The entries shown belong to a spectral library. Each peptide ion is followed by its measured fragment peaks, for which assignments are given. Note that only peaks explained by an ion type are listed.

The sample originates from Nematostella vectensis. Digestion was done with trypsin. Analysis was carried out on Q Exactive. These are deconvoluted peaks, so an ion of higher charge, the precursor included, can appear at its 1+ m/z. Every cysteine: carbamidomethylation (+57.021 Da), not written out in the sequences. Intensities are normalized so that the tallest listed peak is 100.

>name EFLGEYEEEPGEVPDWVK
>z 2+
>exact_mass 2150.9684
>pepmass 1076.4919
peak	m/z (Th)	Intensity	assignment
1	159.092	6	immonium W
2	171.113	4	internal LG
3	187.072	10	internal GE
4	213.087	5	internal PD
5	229.119	4	internal EV
6	246.182	4	y2
7	249.123	15	a2
8	259.090	3	internal EE
9	277.118	21	b2
10	284.124	6	internal EPG
11	293.113	12	internal EY
12	300.155	12	internal LGE
13	350.135	8	internal GEY
14	372.193	12	b3-H2O
15	383.191	8	internal PGEV
16	399.165	11	internal PDW
17	422.155	7	internal EYE
18	429.212	8	b4-H2O
19	432.261	10	y3
20	447.222	5	b4
21	479.179	2	internal GEYE
22	498.235	9	internal VPDW
23	548.274	3	a5
24	551.196	5	internal EYEE
25	558.255	13	b5-H2O
26	576.270	7	b5
27	595.274	4	internal PGEVPD
28	644.340	92	y5
29	721.311	4	b6-H2O
30	743.409	16	y6
31	850.353	6	b7-H2O
32	868.370	4	b7
33	929.468	6	y8
34	1026.525	100	y9
35	1137.556	5	y10-H2O
36	1155.578	19	y10
37	1284.617	19	y11
38	1395.635	6	y12-H2O
39	1413.646	18	y12
40	1576.714	25	y13
41	1762.779	12	y15
Confidence: 99%

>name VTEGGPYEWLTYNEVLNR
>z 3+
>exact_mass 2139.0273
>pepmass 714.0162
peak	m/z (Th)	Intensity	assignment
1	159.092	43	immonium W
2	173.128	12	a2
3	175.119	13	y1
4	183.113	12	b2-H2O
5	201.123	13	b2
6	215.139	3	internal LT
7	216.098	9	internal NE-CO
8	233.129	4	internal PY-CO
9	244.092	4	internal NE
10	261.124	4	internal PY
11	289.161	17	y2
12	312.155	3	b3-H2O
13	385.219	3	y3-NH3
14	390.165	9	internal PYE
15	402.247	31	y3
16	407.156	3	internal YNE
17	501.315	28	y4
18	630.357	35	y5
19	727.369	8	y6-NH3
20	744.399	72	y6
21	815.362	12	b8-H2O
22	833.358	12	b8
23	890.435	12	y7-NH3
24	907.459	53	y7
25	991.486	17	y8-NH3
26	1001.425	3	b9-H2O
27	1008.509	100	y8
28	1019.440	13	b9
29	1104.564	3	y9-NH3
30	1121.603	15	y9
31	1215.580	4	b11-H2O
32	1289.662	3	y10-H2O
33	1290.648	4	y10-NH3
34	1307.679	4	y10
Confidence: 99%

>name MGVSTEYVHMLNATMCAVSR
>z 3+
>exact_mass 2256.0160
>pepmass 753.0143
peak	m/z (Th)	Intensity	assignment
1	161.074	8	a2
2	175.119	16	y1
3	189.069	58	b2
4	200.139	18	internal LN-CO
5	228.135	8	internal LN
6	260.142	7	a3
7	262.151	7	y2
8	269.106	8	internal HM
9	288.137	20	b3
10	300.119	7	internal STE-H2O
11	318.129	5	internal STE
12	432.257	10	y4
13	481.192	6	internal STEY
14	592.286	28	y5
15	723.325	24	y6
16	824.371	35	y7
17	895.411	21	y8
18	941.936	8	y16++
19	985.445	48	y17++
20	1004.449	11	b9
21	1009.454	60	y9
22	1122.537	55	y10
23	1253.579	52	y11
24	1390.636	100	y12
25	1489.705	10	y13
26	1652.765	16	y14
27	1781.813	13	y15
28	1951.882	15	y17-H2O
29	2068.958	13	y18
30	2107.970	8	y19-H2O
31	2125.982	45	y19
Confidence: 99%